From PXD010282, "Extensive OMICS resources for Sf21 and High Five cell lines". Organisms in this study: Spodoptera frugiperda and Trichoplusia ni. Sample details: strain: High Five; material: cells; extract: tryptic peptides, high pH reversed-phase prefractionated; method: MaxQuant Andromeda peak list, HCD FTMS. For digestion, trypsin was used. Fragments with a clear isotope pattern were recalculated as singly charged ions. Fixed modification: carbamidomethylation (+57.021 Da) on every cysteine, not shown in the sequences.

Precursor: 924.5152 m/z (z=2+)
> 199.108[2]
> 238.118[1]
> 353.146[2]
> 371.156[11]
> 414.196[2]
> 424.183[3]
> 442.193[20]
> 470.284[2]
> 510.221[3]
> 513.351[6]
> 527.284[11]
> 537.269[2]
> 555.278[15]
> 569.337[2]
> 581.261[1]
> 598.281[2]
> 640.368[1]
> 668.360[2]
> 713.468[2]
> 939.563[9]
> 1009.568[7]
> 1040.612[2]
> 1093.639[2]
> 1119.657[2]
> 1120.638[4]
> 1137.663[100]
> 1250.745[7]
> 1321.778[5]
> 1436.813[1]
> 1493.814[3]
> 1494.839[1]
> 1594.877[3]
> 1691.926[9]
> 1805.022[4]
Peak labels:
513.351	y4
713.468	y6 +TV
939.563	y8 +PE
470.284	y8^2
1040.612	y9 +T
1137.663	y10 +P
569.337	y10^2
1250.745	y11 +I
1321.778	y12 +A
1436.813	y13 +D
1493.814	y14 +G
1594.877	y15 +T
1691.926	y16 +P
598.281	b6
1119.657	y10-18
1120.638	y10-17
199.108	internal-PT
371.156	internal-PTGD
442.193	internal-PTGDA
555.278	internal-PTGDAI
Peptide: [+43.0058]-LPTGDAIPTPETVPLRK (confidence 0.85)
Modifications: carbamylation on the N-terminus
Molecular formula: C82H138N22O26
Error: +0.3 ppm
Share of listed intensity explained: 83%
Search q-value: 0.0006
Neutral mass: 1847.016 Da
Order taken from the database: P10-E11, T12-V13, P14-K17